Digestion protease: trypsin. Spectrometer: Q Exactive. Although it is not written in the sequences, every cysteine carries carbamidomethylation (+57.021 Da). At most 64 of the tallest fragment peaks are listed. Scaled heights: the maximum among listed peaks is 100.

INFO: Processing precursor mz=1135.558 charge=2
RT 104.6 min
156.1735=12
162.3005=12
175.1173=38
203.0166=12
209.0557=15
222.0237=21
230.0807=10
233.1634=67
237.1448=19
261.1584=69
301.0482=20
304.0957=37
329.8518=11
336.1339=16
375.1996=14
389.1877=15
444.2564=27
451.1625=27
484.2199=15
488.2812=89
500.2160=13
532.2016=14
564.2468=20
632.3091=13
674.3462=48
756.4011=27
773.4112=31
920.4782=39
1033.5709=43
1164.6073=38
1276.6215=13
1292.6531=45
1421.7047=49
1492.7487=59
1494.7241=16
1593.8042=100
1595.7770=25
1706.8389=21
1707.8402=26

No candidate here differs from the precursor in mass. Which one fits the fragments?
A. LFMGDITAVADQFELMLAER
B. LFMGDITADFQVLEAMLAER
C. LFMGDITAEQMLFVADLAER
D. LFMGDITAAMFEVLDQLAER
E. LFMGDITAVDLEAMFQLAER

C, peptide LFMGDITAEQMLFVADLAER.

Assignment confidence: confident, 99%
Fragment matches:
1593.8042: y14
488.2812: y4
261.1584: b2
233.1634: a2
1492.7487: y13
1421.7047: y12
674.3462: y6
1292.6531: y11
1033.5709: y9
920.4782: y8
175.1173: y1
1164.6073: y10
304.0957: internal MGD
773.4112: y7
451.1625: internal FMGD
564.2468: b5
336.1339: internal FMG
375.1996: y3